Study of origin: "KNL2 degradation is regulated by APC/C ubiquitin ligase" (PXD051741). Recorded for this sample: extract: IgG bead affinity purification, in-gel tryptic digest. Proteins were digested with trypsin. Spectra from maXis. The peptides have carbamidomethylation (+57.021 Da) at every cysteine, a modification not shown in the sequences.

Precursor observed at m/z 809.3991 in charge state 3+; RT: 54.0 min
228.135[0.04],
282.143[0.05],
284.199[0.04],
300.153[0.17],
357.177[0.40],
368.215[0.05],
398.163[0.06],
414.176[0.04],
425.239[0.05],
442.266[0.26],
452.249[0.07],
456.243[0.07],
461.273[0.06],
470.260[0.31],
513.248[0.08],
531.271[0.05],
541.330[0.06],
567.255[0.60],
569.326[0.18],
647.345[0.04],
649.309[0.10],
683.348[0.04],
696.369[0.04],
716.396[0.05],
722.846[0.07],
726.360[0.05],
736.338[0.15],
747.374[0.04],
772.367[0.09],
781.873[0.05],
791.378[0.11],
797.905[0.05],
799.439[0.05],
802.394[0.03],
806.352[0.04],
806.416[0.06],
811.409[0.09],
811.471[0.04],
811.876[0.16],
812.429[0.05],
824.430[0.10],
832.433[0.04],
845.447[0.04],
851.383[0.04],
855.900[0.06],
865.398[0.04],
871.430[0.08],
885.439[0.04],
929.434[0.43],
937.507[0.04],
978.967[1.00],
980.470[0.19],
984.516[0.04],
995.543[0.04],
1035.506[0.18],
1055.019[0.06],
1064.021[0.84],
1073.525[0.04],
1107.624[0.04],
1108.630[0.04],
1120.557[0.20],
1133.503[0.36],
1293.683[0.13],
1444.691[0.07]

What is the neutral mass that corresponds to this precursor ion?
M = (m/z − 1.00728) × 3 = 2425.175 Da.

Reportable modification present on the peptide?
No, none to report.

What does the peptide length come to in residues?
Residues: 23.

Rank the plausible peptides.
GEIGIVFEHPTLPGNESGGWMAK, confident, 99%

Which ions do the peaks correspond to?
978.967 = y18++, 1064.021 = y20++, 567.255 = y11++, 929.434 = y17++, 357.177 = b4, 1133.503 = y11, 470.260 = b5, 442.266 = a5, 1120.557 = y21++, 569.326 = b6, 1035.506 = y19++, 300.153 = b3, 736.338 = y7, 1293.683 = b12, 791.378 = y15++, 649.309 = y6, 513.248 = VFEH internal, 452.249 = b5-H2O, 722.846 = y14++, 1444.691 = y14, 541.330 = a6, 855.900 = y16++, 1055.019 = y20-H2O++, 716.396 = b7, 282.143 = b3-H2O, 531.271 = b10-H2O++, 845.447 = b8, 284.199 = IGI internal, 747.374 = y21+++, 414.176 = FEH internal, 647.345 = b12++